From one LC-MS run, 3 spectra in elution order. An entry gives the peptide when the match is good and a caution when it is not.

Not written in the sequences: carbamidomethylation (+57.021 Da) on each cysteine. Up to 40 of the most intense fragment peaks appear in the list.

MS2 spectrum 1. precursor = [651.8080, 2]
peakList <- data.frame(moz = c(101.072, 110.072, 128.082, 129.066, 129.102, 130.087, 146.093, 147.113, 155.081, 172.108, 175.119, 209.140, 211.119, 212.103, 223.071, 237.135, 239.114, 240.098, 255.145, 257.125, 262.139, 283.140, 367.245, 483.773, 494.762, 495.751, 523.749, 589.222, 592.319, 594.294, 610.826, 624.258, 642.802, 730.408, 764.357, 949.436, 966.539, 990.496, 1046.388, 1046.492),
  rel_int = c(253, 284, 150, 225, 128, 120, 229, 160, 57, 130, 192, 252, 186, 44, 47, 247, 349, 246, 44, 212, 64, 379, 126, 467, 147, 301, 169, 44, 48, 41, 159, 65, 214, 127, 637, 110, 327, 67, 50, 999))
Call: QQPGQPEYAER
Confidence in the match: good
Close rivals: none
Molecular formula: C55H83N17O20
Calculated monoisotopic mass: 1301.6000 Da
Precursor mass error: +1.1 ppm
Annotation:
- 101.072: a1
- 155.081: internal-PG
- 175.119: y1
- 239.114: b2-H2O
- 240.098: b2-NH3
- 257.125: b2
- 283.140: internal-QPG
- 523.749: y9^2
- 642.802: precursor-H2O^2
- 764.357: y6
- 949.436: y8
- 1046.492: y9

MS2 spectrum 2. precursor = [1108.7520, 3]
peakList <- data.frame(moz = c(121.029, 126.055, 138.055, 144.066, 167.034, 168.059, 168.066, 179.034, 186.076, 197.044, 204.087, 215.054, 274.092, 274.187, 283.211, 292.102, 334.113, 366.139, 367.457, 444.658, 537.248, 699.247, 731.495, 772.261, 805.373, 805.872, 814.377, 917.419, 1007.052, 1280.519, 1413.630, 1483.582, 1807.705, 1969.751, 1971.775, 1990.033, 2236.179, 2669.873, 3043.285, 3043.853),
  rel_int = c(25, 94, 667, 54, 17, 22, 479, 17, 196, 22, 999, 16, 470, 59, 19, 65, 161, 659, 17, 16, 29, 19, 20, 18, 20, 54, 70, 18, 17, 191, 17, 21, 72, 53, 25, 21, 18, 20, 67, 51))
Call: no confident match

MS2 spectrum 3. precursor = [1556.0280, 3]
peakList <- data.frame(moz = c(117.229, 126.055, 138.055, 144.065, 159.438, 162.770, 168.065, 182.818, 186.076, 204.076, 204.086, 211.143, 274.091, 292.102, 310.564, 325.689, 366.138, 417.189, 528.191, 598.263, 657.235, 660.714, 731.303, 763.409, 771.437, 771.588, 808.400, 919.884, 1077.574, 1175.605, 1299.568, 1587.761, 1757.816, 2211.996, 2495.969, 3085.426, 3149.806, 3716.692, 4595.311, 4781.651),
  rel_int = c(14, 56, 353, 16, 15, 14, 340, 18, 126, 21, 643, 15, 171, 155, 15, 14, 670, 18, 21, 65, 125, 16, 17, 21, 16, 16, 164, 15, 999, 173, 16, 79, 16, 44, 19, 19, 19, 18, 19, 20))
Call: not identified

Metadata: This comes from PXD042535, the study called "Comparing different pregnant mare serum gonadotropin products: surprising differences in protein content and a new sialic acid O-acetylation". Biological source: Equus caballus. Experimental condition: material: pregnant mare serum gonadotropin product; product: company D. Protease for the digest: trypsin. Instrument = Q Exactive.